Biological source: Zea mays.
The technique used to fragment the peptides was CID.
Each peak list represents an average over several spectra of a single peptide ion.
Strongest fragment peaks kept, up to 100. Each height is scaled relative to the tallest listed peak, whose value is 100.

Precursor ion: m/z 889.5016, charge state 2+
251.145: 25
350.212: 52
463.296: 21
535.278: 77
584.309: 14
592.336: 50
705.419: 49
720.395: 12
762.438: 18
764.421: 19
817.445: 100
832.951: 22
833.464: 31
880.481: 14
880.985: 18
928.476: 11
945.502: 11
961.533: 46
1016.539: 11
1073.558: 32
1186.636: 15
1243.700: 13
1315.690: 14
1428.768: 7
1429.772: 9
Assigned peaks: 251.15 [b2], 350.21 [b3], 463.30 [b4], 535.28 [y5], 584.31 [int PGKPGF], 592.34 [b5], 705.42 [b6], 720.40 [y7], 762.44 [b7], 764.42 [y15^2+], 817.45 [y8], 832.95 [y16^2+], 833.46 [b8], 880.48 [parent-H2O^2+], 880.99 [parent-NH3^2+], 928.48 [y9-NH3], 945.50 [y9], 961.53 [b9], 1016.54 [y10], 1073.56 [y11], 1186.64 [y12], 1243.70 [b12], 1315.69 [y13], 1428.77 [y14], 1429.77 [y14 isotope]
ID: LHVIELGAQPGKPGFSK
Posterior probability: 0.99
Other contenders: nothing close
Calculated monoisotopic mass: 1776.9887 Da
Intensity explained: 100%
Order taken from the database: G11-K12, P13-K17